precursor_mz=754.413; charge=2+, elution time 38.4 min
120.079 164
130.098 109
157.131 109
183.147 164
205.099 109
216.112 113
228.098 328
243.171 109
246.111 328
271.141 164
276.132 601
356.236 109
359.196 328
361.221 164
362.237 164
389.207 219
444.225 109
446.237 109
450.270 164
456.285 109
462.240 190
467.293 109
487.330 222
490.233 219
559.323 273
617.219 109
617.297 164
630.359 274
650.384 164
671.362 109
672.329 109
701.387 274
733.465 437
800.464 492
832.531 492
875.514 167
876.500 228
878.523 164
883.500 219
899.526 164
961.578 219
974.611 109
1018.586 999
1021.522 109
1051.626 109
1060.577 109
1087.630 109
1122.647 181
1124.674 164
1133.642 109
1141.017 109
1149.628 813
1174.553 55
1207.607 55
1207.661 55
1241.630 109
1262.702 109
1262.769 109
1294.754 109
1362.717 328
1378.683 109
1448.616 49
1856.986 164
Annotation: 120.079 is F immonium; 228.098 is b3-H2O; 243.171 is y2-NH3; 246.111 is b3; 359.196 is b4; 462.240 is a5; 487.330 is y4; 490.233 is b5; 733.465 is y6; 832.531 is y7; 961.578 is y8; 1018.586 is y9; 1021.522 is b10; 1149.628 is y10; 1262.702 is y11
Putative IDs:
1. SSALMGEVFVNLLK (prob. 99%)
Chemical formula: C68H114N16O20S
Bond coverage: 7 of 13
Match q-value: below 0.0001
Observed mass: 1506.811 Da
Stretches of unproven order: S1-A3, F9-V10, N11-K14

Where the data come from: Peptides were produced with trypsin as the protease. Instrument used: TripleTOF 6600+.